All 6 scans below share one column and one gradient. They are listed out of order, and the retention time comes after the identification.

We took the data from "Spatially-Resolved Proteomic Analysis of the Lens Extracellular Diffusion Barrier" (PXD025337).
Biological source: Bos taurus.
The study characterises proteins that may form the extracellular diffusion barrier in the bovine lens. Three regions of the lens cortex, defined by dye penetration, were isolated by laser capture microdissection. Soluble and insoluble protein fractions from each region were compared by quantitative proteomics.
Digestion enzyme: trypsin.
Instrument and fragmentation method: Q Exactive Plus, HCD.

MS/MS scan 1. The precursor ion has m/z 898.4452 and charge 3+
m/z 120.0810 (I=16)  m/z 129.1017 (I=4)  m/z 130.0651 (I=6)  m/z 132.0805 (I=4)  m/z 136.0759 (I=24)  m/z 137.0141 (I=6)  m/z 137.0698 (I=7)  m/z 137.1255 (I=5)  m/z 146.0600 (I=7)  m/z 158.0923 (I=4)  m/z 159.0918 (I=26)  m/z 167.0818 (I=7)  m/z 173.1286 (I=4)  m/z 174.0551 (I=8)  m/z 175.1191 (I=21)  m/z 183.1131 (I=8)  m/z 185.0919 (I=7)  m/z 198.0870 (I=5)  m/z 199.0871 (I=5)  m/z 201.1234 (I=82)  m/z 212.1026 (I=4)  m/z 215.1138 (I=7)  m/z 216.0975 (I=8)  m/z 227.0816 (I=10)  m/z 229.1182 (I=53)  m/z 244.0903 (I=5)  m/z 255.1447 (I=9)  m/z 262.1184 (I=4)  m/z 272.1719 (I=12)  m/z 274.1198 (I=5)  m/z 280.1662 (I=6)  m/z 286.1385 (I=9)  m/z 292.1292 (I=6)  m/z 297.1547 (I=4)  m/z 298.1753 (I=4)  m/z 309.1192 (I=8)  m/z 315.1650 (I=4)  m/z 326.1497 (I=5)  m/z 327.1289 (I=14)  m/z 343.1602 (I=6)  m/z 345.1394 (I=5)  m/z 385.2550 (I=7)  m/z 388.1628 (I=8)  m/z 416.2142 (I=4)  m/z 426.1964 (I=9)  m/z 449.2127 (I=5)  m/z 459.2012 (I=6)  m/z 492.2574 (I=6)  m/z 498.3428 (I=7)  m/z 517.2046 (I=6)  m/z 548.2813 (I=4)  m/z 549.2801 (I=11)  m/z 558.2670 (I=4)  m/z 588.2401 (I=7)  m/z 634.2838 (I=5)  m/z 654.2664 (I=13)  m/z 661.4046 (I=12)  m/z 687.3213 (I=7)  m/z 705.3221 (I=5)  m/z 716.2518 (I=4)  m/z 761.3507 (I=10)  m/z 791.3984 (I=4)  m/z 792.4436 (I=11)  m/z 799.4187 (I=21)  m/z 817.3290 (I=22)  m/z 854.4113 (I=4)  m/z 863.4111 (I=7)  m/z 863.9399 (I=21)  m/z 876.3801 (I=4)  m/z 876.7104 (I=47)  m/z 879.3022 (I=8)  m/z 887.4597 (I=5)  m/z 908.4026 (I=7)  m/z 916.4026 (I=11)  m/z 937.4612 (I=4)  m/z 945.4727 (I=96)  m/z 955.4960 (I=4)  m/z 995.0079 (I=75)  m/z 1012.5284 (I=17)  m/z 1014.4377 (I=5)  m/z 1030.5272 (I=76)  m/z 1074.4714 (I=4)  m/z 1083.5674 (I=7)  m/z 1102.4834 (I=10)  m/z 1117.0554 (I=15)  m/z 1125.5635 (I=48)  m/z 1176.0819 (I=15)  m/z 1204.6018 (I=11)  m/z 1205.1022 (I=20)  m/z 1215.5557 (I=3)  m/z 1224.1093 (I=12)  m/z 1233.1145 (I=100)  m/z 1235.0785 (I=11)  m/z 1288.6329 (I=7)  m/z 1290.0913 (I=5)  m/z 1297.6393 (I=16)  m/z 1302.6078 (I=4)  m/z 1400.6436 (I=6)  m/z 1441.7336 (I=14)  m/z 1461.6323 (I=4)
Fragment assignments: 175.1191: y1 +R; 272.1719: y2 +P; 385.2550: y3 +L; 498.3428: y4 +I; 661.4046: y5 +Y; 792.4436: y6 +M; 1012.5284: y8 +GY; 1083.5674: y9 +A; 1441.7336: y12 +PNF; 799.4187: y13^2+ +R; 863.9399: y14^2+ +E; 945.4727: y15^2+ +Y; 995.0079: y16^2+ +V; 1030.5272: y17^2+ +A; 1125.5635: y18^2+ +W[Trp->Kynurenin]; 1176.0819: y19^2+ +T; 1204.6018: y20^2+ +G; 1233.1145: y21^2+ +G; 1297.6393: y22^2+ +E; 229.1182: b2 +VE; 286.1385: b3 +G; 343.1602: b4 +G; 634.2838: b6 +TW[Trp->Kynurenin]; 705.3221: b7 +A; 158.0923: y1-NH3; 255.1447: y2-NH3; 1117.0554: y18-NH3^2+; 1224.1093: y21-H2O^2+; 1288.6329: y22-H2O^2+; 426.1964: b5-H2O; 201.1234: a2; 315.1650: a4; 198.0870: int(GGT-H2O); 212.1026: int(PN); 216.0975: int(GGT); 262.1184: int(W[Trp->Kynurenin]A); 274.1198: int(TW[Trp->Kynurenin]-H2O); 292.1292: int(TW[Trp->Kynurenin]); 345.1394: int(EGGT); 449.2127: int(YER); 548.2813: int(VYER); 120.0810: immonium F; 136.0759: immonium Y; 159.0918: immonium W; 1205.1022: y20^2+ iso1
Likeliest peptide: VEGGTW[Trp->Kynurenin]AVYERPNFAGYMYILPR - 90%
tR = 56.4 min

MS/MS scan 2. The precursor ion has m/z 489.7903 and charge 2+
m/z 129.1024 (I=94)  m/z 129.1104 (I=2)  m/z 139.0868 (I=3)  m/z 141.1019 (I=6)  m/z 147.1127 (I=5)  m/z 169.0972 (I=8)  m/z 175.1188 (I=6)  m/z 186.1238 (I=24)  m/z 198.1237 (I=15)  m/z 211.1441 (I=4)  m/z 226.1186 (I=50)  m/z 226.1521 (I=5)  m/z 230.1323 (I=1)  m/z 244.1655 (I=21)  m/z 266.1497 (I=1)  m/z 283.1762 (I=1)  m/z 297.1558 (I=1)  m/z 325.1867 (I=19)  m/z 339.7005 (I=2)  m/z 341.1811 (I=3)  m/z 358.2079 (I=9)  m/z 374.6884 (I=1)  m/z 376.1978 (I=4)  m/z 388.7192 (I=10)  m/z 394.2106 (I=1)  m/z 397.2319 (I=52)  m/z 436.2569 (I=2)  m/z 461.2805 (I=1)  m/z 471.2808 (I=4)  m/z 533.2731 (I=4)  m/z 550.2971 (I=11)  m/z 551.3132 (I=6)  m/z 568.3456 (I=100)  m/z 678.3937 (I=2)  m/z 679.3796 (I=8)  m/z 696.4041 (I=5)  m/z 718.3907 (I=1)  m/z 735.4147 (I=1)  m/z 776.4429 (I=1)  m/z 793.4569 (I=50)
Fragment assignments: 147.1127: y1 +K; 244.1655: y2 +P; 358.2079: y3 +N; 568.3456: y5 +PL; 696.4041: y6 +Q; 793.4569: y7 +P; 397.2319: y7^2+; 461.2805: y8^2+ +K; 186.1238: b2 +GK; 283.1762: b3 +P; 735.4147: b7; 129.1024: y1-H2O; 341.1811: y3-NH3; 551.3132: y5-NH3; 679.3796: y6-NH3; 388.7192: y7-NH3^2+; 169.0972: b2-NH3; 266.1497: b3-NH3; 394.2106: b4-NH3; 718.3907: b7-NH3; 198.1237: int(PQ-CO); 211.1441: int(PL); 226.1186: int(PQ); 325.1867: int(PLN); 436.2569: int(PQPL); 550.2971: int(PQPLN)
Likeliest peptide: GKPQPLNPK - 99%
tR = 15.8 min

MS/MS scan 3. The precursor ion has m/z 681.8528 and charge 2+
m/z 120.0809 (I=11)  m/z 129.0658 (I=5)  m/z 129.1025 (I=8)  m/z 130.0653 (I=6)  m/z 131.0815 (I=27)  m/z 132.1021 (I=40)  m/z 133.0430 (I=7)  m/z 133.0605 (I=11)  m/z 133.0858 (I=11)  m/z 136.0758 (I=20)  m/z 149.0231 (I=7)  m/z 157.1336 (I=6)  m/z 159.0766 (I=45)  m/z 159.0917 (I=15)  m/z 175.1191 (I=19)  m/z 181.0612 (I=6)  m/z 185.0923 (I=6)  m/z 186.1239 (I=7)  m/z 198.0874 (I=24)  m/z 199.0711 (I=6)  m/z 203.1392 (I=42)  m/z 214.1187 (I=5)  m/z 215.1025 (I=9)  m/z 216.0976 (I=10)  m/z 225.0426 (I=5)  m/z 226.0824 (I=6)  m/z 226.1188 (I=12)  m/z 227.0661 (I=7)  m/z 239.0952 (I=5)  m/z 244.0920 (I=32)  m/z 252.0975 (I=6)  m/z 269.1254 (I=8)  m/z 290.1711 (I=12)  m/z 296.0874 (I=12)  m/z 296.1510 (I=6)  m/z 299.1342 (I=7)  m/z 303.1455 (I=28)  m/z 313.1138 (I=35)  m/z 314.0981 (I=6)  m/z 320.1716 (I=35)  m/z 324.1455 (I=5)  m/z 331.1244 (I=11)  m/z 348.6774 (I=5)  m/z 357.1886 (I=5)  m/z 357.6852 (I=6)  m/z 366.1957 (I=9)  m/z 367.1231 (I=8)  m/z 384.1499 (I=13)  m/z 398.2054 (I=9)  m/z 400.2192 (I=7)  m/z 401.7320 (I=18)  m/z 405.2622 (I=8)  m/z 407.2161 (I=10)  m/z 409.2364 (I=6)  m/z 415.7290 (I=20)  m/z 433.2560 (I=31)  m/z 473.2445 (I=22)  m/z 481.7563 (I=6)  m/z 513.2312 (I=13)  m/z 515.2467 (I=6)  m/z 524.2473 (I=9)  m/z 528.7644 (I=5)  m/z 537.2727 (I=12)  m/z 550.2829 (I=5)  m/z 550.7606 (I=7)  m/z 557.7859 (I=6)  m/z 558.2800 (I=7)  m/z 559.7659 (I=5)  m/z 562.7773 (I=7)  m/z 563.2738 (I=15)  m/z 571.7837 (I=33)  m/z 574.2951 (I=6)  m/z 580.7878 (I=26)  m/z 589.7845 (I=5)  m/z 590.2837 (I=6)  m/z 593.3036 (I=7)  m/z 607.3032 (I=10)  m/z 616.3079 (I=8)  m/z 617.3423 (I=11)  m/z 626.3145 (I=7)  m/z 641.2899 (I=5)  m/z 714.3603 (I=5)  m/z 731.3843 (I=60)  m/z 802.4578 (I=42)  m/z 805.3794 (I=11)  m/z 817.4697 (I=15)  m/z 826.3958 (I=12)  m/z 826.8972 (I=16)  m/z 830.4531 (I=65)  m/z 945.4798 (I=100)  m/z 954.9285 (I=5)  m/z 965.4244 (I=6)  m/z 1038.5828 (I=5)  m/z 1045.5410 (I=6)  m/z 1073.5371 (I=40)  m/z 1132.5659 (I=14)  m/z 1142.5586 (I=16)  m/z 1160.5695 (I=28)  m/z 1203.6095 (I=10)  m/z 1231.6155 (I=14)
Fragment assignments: 132.1021: y1 +L; 203.1392: y2 +A; 290.1711: y3 +S; 320.1716: b2 +YR; 433.2560: b3 +L; 617.3423: b5 +PS; 731.3843: b6 +N; 366.1957: b6^2+; 830.4531: b7 +V; 415.7290: b7^2+; 945.4798: b8 +D; 473.2445: b8^2+; 1073.5371: b9 +Q; 537.2727: b9^2+; 1160.5695: b10 +S; 580.7878: b10^2+; 1231.6155: b11 +A; 616.3079: b11^2+; 400.2192: y4-H2O; 515.2467: y5-H2O; 303.1455: b2-NH3; 714.3603: b6-NH3; 357.1886: b6-H2O^2+; 357.6852: b6-NH3^2+; 407.2161: b7-NH3^2+; 528.7644: b9-NH3^2+; 1142.5586: b10-H2O; 571.7837: b10-H2O^2+; 607.3032: b11-H2O^2+; 405.2622: a3; 802.4578: a7; 1045.5410: a9; 1203.6095: a11; 131.0815: int(SA-CO); 159.0766: int(SA); 185.0923: int(PS); 186.1239: int(NV-CO); 198.0874: int(QS-H2O); 214.1187: int(NV); 215.1025: int(VD); 216.0976: int(QS); 244.0920: int(DQ); 299.1342: int(PSN); 313.1138: int(DQS-H2O); 331.1244: int(DQS); 398.2054: int(PSNV); 513.2312: int(PSNVD); 641.2899: int(PSNVDQ); 136.0758: immonium Y
Likeliest peptide: YRLPSNVDQSAL - 99%
tR = 37.3 min

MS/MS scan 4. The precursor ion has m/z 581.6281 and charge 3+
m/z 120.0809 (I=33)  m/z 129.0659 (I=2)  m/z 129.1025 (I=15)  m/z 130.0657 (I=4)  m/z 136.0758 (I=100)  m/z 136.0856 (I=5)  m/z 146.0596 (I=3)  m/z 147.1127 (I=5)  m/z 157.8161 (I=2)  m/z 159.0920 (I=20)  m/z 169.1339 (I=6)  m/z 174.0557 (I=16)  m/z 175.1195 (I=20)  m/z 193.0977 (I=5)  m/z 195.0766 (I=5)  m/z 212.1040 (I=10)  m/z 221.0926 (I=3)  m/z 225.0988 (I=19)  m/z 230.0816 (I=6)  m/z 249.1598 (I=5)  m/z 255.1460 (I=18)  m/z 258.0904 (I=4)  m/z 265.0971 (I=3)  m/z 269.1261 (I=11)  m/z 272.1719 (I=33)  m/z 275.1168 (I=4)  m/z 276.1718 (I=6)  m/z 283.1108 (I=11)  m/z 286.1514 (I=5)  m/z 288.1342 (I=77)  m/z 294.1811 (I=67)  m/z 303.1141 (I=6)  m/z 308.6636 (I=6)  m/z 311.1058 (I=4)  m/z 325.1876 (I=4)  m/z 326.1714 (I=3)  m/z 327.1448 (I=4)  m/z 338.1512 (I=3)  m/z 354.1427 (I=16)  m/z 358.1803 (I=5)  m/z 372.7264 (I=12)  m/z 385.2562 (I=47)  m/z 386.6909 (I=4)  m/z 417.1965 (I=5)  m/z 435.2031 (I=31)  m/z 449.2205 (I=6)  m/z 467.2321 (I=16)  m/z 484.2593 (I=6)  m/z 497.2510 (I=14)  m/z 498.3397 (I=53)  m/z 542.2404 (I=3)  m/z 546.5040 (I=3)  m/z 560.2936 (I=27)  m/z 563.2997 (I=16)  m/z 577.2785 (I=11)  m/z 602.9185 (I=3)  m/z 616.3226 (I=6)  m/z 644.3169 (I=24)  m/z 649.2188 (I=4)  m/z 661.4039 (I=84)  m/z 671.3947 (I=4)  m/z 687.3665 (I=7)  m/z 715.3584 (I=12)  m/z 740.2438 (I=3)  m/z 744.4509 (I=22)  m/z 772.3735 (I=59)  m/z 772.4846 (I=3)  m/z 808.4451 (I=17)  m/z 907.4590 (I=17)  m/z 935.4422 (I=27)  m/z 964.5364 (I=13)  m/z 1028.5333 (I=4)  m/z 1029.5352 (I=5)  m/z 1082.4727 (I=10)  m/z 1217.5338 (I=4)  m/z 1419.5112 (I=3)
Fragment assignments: 175.1195: y1 +R; 272.1719: y2 +P; 385.2562: y3 +L; 498.3397: y4 +I; 661.4039: y5 +Y; 808.4451: y6 +M[Oxidation]; 1028.5333: y8 +GY; 286.1514: b2 +ER; 497.2510: b4 +PN; 644.3169: b5 +F; 715.3584: b6 +A; 358.1803: b6^2+; 772.3735: b7 +G; 386.6909: b7^2+; 935.4422: b8 +Y; 1082.4727: b9 +M[Oxidation]; 255.1460: y2-NH3; 269.1261: b2-NH3; 616.3226: a5; 560.2936: precursor-CH4SO^3+; 129.0659: int(AG); 193.0977: int(GY-CO); 212.1040: int(PN); 221.0926: int(GY); 283.1108: int(YM[Oxidation]-CO); 311.1058: int(YM[Oxidation]); 120.0809: immonium F; 136.0758: immonium Y; 1029.5352: y8 iso1
Likeliest peptide: ERPNFAGYM[Oxidation]YILPR - 99%
tR = 44.2 min

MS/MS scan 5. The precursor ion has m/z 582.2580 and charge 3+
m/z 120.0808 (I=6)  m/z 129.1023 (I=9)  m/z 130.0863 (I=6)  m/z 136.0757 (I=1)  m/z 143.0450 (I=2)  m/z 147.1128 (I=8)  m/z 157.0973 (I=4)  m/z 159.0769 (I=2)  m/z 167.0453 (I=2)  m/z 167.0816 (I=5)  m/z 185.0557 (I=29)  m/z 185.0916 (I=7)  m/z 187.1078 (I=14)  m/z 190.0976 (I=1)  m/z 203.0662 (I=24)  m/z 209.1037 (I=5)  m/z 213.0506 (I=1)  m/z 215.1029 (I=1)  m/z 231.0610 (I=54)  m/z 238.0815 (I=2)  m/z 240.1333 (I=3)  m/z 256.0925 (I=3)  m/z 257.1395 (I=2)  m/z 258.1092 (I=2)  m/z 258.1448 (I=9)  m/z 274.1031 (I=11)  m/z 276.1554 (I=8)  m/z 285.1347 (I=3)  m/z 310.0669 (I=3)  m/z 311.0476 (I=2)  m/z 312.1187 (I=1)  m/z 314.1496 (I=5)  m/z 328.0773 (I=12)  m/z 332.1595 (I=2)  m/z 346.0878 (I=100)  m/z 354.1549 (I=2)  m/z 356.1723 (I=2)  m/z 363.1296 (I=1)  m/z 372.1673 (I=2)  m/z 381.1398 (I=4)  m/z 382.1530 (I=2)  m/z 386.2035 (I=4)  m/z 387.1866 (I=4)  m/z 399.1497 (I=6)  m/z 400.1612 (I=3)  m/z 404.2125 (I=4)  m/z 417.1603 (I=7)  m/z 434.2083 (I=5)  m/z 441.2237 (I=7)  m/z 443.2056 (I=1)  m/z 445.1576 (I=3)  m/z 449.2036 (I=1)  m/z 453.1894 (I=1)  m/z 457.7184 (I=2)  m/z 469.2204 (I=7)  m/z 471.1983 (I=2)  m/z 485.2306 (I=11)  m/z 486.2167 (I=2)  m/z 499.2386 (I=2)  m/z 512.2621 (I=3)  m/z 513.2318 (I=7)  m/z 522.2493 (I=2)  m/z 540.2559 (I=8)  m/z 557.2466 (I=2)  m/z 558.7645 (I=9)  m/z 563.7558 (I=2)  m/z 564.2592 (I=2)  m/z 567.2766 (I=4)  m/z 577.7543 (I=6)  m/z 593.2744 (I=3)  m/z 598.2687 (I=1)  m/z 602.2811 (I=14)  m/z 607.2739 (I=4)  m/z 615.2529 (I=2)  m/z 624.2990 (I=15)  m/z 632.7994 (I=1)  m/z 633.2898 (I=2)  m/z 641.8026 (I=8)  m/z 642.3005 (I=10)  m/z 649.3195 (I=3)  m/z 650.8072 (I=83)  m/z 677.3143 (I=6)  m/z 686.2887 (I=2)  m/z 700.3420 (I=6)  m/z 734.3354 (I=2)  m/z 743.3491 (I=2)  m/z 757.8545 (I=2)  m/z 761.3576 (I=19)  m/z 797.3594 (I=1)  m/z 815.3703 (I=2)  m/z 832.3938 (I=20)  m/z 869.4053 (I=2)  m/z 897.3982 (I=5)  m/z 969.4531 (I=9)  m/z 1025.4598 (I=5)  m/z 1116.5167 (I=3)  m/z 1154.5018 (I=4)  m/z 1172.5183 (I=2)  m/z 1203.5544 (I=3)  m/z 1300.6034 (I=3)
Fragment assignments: 147.1128: y1 +K; 276.1554: y2 +E; 404.2125: y3 +Q; 567.2766: y4 +Y; 624.2990: y5 +G; 761.3576: y6 +H; 832.3938: y7 +A; 969.4531: y8 +H; 485.2306: y8^2+; 1116.5167: y9 +F; 558.7645: y9^2+; 1203.5544: y10 +S; 602.2811: y10^2+; 1300.6034: y11 +P; 650.8072: y11^2+; 700.3420: y12^2+ +V; 757.8545: y13^2+ +D; 815.3703: y14^2+ +D; 231.0610: b2 +DD; 346.0878: b3 +D; 445.1576: b4 +V; 129.1023: y1-H2O; 130.0863: y1-NH3; 258.1448: y2-H2O; 386.2035: y3-H2O; 387.1866: y3-NH3; 607.2739: y5-NH3; 743.3491: y6-H2O; 593.2744: y10-H2O^2+; 641.8026: y11-H2O^2+; 213.0506: b2-H2O; 328.0773: b3-H2O; 203.0662: a2; 417.1603: a4; 157.0973: int(PS-CO); 167.0816: int(PS-H2O); 185.0916: int(PS); 187.1078: int(DV-CO); 209.1037: int(HA); 215.1029: int(DV); 257.1395: int(FH-CO); 258.1092: int(QE); 285.1347: int(FH); 314.1496: int(PSF-H2O); 332.1595: int(PSF); 354.1549: int(SFH-H2O); 356.1723: int(FHA); 372.1673: int(SFH); 443.2056: int(SFHA); 469.2204: int(PSFH); 540.2559: int(PSFHA); 677.3143: int(PSFHAH); 120.0808: immonium F; 136.0757: immonium Y; 642.3005: y11-H2O^2+ iso1
Likeliest peptide: DDDVPSFHAHGYQEK - 99%
tR = 31.4 min

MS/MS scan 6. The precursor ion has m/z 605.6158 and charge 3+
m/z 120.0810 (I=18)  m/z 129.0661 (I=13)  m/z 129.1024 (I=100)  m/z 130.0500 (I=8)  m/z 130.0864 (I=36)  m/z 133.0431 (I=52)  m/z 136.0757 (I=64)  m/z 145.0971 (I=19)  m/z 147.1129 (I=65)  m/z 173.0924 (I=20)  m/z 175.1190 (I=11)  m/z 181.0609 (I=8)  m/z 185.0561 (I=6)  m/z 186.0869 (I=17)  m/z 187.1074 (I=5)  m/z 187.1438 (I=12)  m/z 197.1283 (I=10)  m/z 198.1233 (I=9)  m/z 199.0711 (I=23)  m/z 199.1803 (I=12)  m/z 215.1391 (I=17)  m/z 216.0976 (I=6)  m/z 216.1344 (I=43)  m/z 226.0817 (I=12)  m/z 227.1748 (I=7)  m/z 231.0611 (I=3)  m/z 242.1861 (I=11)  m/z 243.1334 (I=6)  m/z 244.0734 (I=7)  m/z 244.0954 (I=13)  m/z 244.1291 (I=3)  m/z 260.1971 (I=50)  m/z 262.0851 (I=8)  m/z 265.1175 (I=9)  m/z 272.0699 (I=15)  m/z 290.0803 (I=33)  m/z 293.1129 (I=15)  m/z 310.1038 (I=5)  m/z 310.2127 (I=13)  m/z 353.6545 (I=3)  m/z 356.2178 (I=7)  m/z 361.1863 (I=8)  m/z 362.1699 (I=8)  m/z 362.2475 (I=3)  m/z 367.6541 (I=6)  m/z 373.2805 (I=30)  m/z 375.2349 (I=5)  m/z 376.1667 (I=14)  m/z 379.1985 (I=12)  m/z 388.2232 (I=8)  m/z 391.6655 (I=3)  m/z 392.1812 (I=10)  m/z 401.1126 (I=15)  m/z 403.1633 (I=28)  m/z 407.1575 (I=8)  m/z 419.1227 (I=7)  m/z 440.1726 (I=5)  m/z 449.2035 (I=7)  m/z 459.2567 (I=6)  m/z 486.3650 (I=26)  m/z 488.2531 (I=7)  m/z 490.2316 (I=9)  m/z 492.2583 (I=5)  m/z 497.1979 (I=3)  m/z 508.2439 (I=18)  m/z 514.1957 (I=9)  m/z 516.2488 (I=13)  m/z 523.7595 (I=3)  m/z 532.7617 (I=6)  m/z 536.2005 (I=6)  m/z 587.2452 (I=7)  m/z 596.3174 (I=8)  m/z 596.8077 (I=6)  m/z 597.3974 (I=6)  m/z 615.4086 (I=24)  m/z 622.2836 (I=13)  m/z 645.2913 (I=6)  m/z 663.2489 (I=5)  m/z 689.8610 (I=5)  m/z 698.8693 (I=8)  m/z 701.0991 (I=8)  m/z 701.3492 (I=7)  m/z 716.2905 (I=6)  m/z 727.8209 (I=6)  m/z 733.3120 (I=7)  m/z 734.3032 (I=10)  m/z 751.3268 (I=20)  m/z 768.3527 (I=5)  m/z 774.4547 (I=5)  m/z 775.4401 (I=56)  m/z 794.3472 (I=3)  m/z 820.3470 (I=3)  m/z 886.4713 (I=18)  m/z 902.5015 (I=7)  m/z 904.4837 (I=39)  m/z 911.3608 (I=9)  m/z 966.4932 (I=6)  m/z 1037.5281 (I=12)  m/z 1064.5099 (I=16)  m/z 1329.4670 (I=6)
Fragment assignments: 147.1129: y1 +K; 260.1971: y2 +L; 373.2805: y3 +L; 187.1438: y3^2+; 486.3650: y4 +L; 615.4086: y5 +Q[Deamidated]; 775.4401: y6 +C[Carbamidomethyl]; 388.2232: y6^2+; 904.4837: y7 +E; 1064.5099: y8 +C[Carbamidomethyl]; 532.7617: y8^2+; 216.1344: b2 +SK; 379.1985: b3 +Y; 508.2439: b4 +E; 622.2836: b5 +N; 751.3268: b6 +E; 376.1667: b6^2+; 911.3608: b7 +C[Carbamidomethyl]; 1329.4670: b10 +EC[Carbamidomethyl]Q[Deamidated]; 129.1024: y1-H2O; 130.0864: y1-NH3; 242.1861: y2-H2O; 886.4713: y7-H2O; 523.7595: y8-H2O^2+; 645.2913: y10-H2O^2+; 198.1233: b2-H2O; 361.1863: b3-H2O; 362.1699: b3-NH3; 490.2316: b4-H2O; 733.3120: b6-H2O; 734.3032: b6-NH3; 367.6541: b6-NH3^2+; 199.1803: int(LL-CO); 215.1391: int(Q[Deamidated]L-CO); 216.0976: int(EN-CO); 226.0817: int(EN-H2O); 227.1748: int(LL); 243.1334: int(Q[Deamidated]L); 244.0954: int(EN); 262.0851: int(EC[Carbamidomethyl]-CO); 265.1175: int(YE-CO); 272.0699: int(EC[Carbamidomethyl]-H2O); 290.0803: int(EC[Carbamidomethyl]); 293.1129: int(YE); 356.2178: int(Q[Deamidated]LL); 401.1126: int(EC[Carbamidomethyl]E-H2O); 403.1633: int(C[Carbamidomethyl]Q[Deamidated]L); 407.1575: int(YEN); 419.1227: int(EC[Carbamidomethyl]E); 516.2488: int(C[Carbamidomethyl]Q[Deamidated]LL); 536.2005: int(YENE); 133.0431: immonium C(cam); 136.0757: immonium Y
Likeliest peptide: SKYENEC[Carbamidomethyl]EC[Carbamidomethyl]Q[Deamidated]LLLK - 99%
tR = 35.8 min